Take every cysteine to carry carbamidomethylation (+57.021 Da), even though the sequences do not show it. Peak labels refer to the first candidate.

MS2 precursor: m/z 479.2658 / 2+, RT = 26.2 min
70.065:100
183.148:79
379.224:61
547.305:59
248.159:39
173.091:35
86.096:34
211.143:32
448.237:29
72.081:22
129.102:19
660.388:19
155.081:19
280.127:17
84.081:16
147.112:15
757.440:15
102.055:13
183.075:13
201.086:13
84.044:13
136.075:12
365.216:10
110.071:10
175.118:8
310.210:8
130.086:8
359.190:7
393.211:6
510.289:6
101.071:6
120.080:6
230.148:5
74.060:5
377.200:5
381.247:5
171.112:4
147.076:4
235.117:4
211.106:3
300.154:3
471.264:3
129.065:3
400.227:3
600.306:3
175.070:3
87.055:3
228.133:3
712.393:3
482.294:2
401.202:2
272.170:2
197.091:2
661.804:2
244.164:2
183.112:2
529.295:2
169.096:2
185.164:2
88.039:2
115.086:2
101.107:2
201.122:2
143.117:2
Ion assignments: 147.112 -> y1 | 248.159 -> y2 | 377.200 -> y3 | 448.237 -> y4 | 547.305 -> y5 | 660.388 -> y6 | 757.440 -> y7 | 379.224 -> y7 2+ | 201.086 -> b2 | 510.289 -> b5 | 129.102 -> y1-H2O | 130.086 -> y1-NH3 | 230.148 -> y2-H2O | 359.190 -> y3-H2O | 529.295 -> y5-H2O | 183.075 -> b2-H2O | 280.127 -> b3-H2O | 393.211 -> b4-H2O | 102.055 -> a1 | 173.091 -> a2 | 482.294 -> a5 | 143.117 -> VA-CO internal | 169.096 -> AP internal | 171.112 -> VA internal | 183.148 -> PI-CO internal | 211.143 -> PI internal | 300.154 -> VAE internal | 310.210 -> PIV internal | 381.247 -> APIV internal | 401.202 -> VAET internal | 70.065 -> immonium P | 72.081 -> immonium V | 74.060 -> immonium T | 84.044 -> immonium E-H2O | 84.081 -> immonium K-NH3 | 86.096 -> immonium L/I | 101.107 -> immonium K
Possible peptides:
1) EAPIVAETK (prob. 0.99)
Elemental formula: C42H72N10O15; Theoretical neutral mass: 956.5179 Da; Precursor error: -0.8 ppm; Share of listed intensity explained: 85%; Bond coverage: 7 of 8; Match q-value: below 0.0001; From protein: Kinectin 1 (KTN1, A0A671USX8); Position in protein: 249-257

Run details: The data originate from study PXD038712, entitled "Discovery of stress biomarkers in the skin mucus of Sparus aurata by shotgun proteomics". The sample originates from Sparus aurata. The peptides come from proteins digested with trypsin. Acquired on Q Exactive.